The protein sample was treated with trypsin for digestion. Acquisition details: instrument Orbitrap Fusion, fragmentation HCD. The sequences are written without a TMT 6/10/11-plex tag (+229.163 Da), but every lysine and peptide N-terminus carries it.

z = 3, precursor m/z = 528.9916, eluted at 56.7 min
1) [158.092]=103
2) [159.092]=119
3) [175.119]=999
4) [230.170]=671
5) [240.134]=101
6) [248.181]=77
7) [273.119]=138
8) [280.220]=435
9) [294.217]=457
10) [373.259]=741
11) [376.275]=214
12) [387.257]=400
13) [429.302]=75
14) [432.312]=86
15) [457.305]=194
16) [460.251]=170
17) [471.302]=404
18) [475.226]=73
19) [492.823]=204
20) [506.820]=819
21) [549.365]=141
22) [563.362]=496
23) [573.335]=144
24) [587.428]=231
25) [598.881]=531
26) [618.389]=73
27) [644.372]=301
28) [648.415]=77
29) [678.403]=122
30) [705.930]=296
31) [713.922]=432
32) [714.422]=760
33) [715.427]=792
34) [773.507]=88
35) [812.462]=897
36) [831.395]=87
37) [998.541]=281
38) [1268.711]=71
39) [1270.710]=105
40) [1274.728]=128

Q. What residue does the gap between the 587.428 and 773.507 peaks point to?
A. Delta = 186.079; match: tryptophan (W) (residue mass 186.079).

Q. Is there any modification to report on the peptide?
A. No modifications to list.

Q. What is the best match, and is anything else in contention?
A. KWPAAIAVDR - near certain

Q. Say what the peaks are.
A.
- 158.092: y1-NH3
- 159.092: imm. W
- 175.119: y1
- 230.170: cleaved tag
- 240.134: int. PAA
- 273.119: y2-NH3
- 294.217: b1²⁺
- 387.257: b2²⁺
- 460.251: y4
- 471.302: b4²⁺
- 506.820: b5²⁺
- 563.362: b6²⁺
- 573.335: y5
- 587.428: b1
- 598.881: b7²⁺
- 644.372: y6
- 648.415: b8²⁺
- 705.930: b9²⁺
- 773.507: b2
- 812.462: y8
- 998.541: y9

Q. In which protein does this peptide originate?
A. Probable cytochrome P450 9f2 (Cyp9f2, Q9VG82), residues 380 to 389.

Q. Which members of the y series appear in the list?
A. y1, y4, y5, y6, y8 and y9.

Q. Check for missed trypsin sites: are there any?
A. Missed after K1; count 1.